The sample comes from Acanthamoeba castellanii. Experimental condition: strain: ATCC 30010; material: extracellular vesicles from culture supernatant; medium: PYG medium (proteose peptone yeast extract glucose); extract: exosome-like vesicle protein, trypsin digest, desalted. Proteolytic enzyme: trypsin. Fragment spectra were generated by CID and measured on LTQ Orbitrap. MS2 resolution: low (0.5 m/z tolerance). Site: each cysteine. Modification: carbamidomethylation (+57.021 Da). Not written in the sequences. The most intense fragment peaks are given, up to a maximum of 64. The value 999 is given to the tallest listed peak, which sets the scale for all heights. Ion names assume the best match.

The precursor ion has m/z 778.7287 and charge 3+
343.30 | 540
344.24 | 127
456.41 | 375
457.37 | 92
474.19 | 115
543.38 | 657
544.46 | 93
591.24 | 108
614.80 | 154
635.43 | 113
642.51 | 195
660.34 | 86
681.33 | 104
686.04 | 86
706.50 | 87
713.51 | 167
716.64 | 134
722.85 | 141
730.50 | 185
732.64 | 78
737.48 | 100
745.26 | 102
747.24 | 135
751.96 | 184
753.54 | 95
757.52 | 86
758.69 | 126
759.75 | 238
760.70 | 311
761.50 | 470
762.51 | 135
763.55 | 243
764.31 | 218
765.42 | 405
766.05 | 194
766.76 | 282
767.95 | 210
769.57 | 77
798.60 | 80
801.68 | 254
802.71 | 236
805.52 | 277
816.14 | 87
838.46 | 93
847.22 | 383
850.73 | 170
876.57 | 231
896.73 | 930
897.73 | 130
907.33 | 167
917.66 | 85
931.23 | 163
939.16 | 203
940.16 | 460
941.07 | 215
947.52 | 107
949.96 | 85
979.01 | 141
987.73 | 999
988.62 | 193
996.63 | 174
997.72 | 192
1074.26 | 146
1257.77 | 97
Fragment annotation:
343.30 → y3 +PAR
456.41 → y4 +L
543.38 → y5 +S
642.51 → y6 +V
713.51 → y7 +A
765.42 → y15^2+
850.73 → y17^2+ +AV
907.33 → y18^2+ +I
635.43 → b6
706.50 → b7 +A
805.52 → b8 +V
876.57 → b9 +A
947.52 → b10 +A
847.22 → b17^2+
896.73 → b18^2+ +V
940.16 → b19^2+ +S
996.63 → b20^2+ +L
931.23 → b19-H2O^2+
987.73 → b20-H2O^2+
457.37 → y4 iso1
544.46 → y5 iso1
Peptide matches:
1) VDGSYIAVAAGQEVTCAVSLPAR (99%)
Chemical formula: C100H164N28O34S; Calculated monoisotopic mass: 2333.1685 Da; Mass error: -1.8 ppm; Matched intensity: 50%; Cleavages seen: 11 of 22; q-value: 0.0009; Residues the ladder does not order: V1-Y5, G11-C16, P21-R23